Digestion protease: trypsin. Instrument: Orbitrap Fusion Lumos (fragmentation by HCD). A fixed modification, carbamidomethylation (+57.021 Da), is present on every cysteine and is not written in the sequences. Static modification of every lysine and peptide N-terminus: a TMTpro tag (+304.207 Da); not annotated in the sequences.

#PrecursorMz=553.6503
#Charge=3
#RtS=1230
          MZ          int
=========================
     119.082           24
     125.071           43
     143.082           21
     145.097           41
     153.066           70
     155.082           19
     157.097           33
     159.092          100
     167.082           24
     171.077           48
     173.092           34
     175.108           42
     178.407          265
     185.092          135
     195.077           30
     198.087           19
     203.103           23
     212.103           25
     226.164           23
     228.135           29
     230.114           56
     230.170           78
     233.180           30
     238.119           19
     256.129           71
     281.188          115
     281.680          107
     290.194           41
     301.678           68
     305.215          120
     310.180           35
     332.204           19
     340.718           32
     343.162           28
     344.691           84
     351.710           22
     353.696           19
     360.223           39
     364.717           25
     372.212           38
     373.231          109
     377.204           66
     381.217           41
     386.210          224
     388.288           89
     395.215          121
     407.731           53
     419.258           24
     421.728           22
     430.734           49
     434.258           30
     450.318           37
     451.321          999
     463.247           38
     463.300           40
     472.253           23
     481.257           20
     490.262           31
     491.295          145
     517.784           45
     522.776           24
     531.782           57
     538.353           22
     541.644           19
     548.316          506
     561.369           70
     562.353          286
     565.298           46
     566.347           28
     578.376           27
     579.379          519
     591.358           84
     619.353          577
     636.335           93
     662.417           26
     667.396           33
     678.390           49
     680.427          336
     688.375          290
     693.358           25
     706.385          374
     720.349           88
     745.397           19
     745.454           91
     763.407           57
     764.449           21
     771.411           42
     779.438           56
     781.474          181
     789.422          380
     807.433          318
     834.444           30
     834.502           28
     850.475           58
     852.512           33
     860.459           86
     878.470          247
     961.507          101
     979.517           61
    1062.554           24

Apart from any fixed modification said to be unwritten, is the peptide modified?
Nope.

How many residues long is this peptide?
A total of 10 residues.

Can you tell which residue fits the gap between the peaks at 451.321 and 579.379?
The two peaks differ by 128.058; this matches glutamine (Q), residue mass 128.059.

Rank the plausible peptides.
{"WGASTATTQK": "99%"}

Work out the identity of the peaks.
451.321 -> y1; 226.164 -> y1++; 579.379 -> y2; 290.194 -> y2++; 680.427 -> y3; 340.718 -> y3++; 781.474 -> y4; 852.512 -> y5; 491.295 -> b1; 548.316 -> b2; 619.353 -> b3; 706.385 -> b4; 807.433 -> b5; 878.470 -> b6; 979.517 -> b7; 561.369 -> y2-H2O; 562.353 -> y2-NH3; 281.680 -> y2-NH3++; 662.417 -> y3-H2O; 332.204 -> y3-NH3++; 764.449 -> y4-NH3; 834.502 -> y5-H2O; 688.375 -> b4-H2O; 789.422 -> b5-H2O; 860.459 -> b6-H2O; 961.507 -> b7-H2O; 1062.554 -> b8-H2O; 463.300 -> a1; 591.358 -> a3; 678.390 -> a4; 779.438 -> a5; 850.475 -> a6; 145.097 -> int TA-CO; 155.082 -> int TA-H2O; 173.092 -> int TA; 175.108 -> int TT-CO; 185.092 -> int TT-H2O; 203.103 -> int TT; 212.103 -> int TQ-H2O; 230.114 -> int TQ; 159.092 -> imm. W; 305.215 -> tag ion

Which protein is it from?
Apoptotic chromatin condensation inducer in the nucleus (ACIN1, Q9UKV3), residues 851 to 860.